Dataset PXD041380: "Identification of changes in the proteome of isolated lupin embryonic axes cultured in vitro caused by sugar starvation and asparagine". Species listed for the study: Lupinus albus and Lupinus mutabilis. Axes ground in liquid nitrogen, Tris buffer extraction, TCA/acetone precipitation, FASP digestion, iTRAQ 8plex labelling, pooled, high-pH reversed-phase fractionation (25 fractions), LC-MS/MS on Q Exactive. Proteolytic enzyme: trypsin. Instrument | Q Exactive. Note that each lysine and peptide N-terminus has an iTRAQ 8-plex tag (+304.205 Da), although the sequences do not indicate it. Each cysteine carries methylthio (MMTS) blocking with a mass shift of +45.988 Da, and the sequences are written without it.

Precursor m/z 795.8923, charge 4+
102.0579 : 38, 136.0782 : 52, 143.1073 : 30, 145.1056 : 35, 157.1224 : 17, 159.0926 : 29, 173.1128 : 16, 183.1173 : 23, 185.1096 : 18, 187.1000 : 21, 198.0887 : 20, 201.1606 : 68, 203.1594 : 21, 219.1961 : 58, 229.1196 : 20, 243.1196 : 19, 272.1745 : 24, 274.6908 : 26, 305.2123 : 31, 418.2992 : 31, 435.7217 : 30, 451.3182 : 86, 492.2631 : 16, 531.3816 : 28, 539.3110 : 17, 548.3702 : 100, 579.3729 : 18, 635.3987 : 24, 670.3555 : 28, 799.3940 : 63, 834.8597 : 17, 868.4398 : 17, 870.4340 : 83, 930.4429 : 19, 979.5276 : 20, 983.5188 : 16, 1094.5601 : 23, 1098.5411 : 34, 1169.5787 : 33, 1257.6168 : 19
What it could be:
#1 SFMEAIDAIDNGINQYDTDQSPK (confidence 99%)
Mods: only the fixed ones
Elemental formula: C123[13C]14H214N34[15N]2O48S
Precursor mass error: -4.4 ppm
Cleavages seen: 13 of 22
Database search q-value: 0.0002
Residues the ladder does not order: S1-F2, I9-Q15, T18-Q20
Marked peaks:
- 451.3182: y1
- 548.3702: y2
- 274.6908: y2^2+
- 635.3987: y3
- 979.5276: y6
- 1094.5601: y7
- 1257.6168: y8
- 539.3110: b2
- 670.3555: b3
- 799.3940: b4
- 870.4340: b5
- 983.5188: b6
- 1098.5411: b7
- 1169.5787: b8
- 229.1196: int ID
- 136.0782: imm(Y)
- 305.2123: cleaved tag